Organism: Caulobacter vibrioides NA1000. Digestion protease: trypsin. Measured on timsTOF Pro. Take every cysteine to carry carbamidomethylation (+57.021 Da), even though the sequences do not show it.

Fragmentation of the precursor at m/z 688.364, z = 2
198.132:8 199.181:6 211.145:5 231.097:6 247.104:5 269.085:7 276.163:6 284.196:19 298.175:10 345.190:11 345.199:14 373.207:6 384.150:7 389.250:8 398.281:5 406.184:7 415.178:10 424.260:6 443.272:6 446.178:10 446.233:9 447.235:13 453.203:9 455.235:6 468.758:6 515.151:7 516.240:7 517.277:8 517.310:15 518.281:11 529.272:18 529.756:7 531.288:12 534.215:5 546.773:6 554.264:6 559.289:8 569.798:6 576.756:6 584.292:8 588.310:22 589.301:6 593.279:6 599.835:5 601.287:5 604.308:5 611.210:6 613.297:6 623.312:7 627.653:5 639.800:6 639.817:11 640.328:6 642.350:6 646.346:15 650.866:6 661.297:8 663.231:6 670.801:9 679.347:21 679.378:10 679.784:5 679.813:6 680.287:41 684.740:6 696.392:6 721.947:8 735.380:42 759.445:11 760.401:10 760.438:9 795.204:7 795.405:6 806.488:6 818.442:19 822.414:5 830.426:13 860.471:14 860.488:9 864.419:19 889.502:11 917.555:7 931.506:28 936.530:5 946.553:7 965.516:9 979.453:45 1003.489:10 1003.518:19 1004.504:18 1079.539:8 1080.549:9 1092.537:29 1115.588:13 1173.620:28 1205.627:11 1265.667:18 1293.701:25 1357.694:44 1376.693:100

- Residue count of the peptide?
  Residue count: 13.

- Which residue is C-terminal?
  It is arginine (R).

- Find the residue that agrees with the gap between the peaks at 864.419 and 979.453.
  The residue mass of aspartate (D) is 115.027, which matches the gap of 115.034.

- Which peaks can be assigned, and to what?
  446.233 → y4
517.277 → y5 +A
588.310 → y6 +A
735.380 → y7 +F
864.419 → y8 +E
979.453 → y9 +D
1092.537 → y10 +L
546.773 → y10^2
1205.627 → y11 +L
284.196 → b3 +VAL
679.347 → p-18^2

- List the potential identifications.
  1) VALLDEFAAAEAR - confident

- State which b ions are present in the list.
  b3.

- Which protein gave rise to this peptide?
  Chromosome partition protein Smc (smc, B8GZ28), residues 829 to 841.

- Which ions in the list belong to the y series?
  y4, y5, y6, y7, y8, y9, y10 and y11.